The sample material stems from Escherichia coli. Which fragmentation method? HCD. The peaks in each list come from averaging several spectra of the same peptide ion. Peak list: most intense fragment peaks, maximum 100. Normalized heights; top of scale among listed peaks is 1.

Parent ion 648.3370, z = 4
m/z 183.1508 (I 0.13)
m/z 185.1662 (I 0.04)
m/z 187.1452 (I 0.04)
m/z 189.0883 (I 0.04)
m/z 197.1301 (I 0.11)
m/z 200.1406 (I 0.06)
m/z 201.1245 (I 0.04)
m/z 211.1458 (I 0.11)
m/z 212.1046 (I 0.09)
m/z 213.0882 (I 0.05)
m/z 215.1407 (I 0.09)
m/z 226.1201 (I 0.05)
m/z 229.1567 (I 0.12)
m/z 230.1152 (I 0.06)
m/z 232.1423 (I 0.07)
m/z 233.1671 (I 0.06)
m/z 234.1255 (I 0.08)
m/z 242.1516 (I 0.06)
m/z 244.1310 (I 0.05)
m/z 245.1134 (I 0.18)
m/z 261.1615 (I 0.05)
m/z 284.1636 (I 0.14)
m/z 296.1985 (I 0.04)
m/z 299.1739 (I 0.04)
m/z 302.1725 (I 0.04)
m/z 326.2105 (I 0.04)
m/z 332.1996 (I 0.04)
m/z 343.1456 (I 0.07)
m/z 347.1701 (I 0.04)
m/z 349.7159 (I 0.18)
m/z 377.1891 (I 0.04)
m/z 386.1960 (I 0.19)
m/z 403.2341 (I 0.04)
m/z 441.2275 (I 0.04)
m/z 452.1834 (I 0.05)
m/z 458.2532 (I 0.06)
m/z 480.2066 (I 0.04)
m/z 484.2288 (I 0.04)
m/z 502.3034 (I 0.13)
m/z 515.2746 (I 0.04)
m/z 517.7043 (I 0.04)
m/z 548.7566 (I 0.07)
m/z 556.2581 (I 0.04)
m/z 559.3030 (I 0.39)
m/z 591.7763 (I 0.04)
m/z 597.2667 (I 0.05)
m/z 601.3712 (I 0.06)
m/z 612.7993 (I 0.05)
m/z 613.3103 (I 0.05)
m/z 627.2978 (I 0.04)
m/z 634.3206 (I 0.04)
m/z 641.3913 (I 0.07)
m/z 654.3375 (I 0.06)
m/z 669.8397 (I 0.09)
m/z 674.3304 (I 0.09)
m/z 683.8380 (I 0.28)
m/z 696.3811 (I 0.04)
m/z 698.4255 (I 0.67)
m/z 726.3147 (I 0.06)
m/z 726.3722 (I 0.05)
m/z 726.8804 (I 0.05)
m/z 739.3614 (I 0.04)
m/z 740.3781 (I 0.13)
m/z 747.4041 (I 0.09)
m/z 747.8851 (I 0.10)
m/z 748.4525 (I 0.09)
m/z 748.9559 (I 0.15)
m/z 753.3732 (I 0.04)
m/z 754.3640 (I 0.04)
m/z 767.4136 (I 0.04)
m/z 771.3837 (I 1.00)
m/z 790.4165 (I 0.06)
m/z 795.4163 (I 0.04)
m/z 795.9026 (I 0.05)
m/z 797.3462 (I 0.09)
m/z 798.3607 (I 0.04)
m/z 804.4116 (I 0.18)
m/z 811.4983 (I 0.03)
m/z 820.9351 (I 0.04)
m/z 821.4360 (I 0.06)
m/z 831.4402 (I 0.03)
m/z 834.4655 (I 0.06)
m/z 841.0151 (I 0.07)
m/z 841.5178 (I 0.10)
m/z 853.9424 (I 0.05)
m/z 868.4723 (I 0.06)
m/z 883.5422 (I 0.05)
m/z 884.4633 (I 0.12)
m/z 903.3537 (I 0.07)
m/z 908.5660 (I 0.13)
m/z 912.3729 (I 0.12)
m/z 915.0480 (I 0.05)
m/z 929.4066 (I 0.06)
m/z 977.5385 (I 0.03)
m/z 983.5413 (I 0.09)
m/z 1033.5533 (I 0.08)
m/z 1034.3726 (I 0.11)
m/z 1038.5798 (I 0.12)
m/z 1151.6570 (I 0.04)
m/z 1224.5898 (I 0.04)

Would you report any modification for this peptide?
Yes, report cyclisation to pyroglutamate on Q1.

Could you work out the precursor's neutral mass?
Taking the proton mass 1.00728 off the m/z and then multiplying by 4 gives 2589.319 Da.

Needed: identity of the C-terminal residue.
Arginine (R)

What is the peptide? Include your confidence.
Q[-17.0265]RAEEEADKAIAALQVLPDTPWR
Conf.: firm
Other possibilities: n/a

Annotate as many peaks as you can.
y3 = 458.2532, y4 = 559.3030, y5 = 674.3304, y6 = 771.3837, y6^2+ = 386.1960, y7 = 884.4633, y8 = 983.5413, b5 = 597.2667, b6 = 726.3147, b7 = 797.3462, b8 = 912.3729, b10^2+ = 556.2581, b11 = 1224.5898, b11^2+ = 612.7993, b13^2+ = 683.8380, b14^2+ = 740.3781, b15^2+ = 804.4116, b16^2+ = 853.9424, y3-NH3 = 441.2275, y6-H2O = 753.3732, y6-NH3 = 754.3640, y6-H2O^2+ = 377.1891, b15-NH3^2+ = 795.9026, b11^2+ 13C = 613.3103, b7 13C = 798.3607

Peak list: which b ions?
b5, b6, b7, b8, b10, b11, b13, b14, b15 and b16.